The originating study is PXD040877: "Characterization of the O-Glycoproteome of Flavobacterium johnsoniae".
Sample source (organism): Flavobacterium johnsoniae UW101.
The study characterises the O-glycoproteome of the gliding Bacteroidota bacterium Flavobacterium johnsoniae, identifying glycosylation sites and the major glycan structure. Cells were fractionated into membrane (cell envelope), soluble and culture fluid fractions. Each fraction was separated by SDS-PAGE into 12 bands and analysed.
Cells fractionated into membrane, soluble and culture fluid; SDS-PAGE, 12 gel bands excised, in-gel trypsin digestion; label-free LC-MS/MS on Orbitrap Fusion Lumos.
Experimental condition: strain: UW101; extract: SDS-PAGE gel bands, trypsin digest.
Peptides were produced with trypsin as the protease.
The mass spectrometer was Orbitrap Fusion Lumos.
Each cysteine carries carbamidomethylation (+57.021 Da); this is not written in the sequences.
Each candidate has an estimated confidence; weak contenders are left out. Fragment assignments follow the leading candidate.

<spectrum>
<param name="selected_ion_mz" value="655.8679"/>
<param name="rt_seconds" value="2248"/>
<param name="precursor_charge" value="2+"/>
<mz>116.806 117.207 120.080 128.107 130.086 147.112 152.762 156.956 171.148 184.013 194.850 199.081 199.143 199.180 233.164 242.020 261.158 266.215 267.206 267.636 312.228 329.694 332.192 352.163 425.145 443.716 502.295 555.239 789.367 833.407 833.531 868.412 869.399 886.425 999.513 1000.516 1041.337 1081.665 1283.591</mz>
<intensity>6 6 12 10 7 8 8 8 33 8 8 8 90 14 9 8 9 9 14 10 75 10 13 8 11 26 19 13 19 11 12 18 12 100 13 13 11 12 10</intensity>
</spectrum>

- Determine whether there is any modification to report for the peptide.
  Modifications to report: none.

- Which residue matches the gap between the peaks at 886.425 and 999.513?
  The spacing of 113.088 matches leucine or isoleucine (L/I), whose residue mass is 113.084.

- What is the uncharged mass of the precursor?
  Mass (neutral) 1309.721 Da, computed as (m/z − 1.00728) × 2.

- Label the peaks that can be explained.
  147.112 is y1, 332.192 is y3, 502.295 is y5, 789.367 is y8, 886.425 is y9, 443.716 is y9++, 999.513 is y10, 199.143 is b2, 312.228 is b3, 130.086 is y1-NH3, 868.412 is y9-H2O, 869.399 is y9-NH3, 171.148 is a2, 555.239 is int PGDDGL, 1000.516 is y10 M+1

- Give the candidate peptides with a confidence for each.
  VVIIPGDDGLNAK
Est. probability: 0.99

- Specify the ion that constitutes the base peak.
  The peak at m/z 886.425 is y9: the last 9 residues (PGDDGLNAK), charge 1+.

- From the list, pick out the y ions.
  y1, y3, y5, y8, y9 and y10.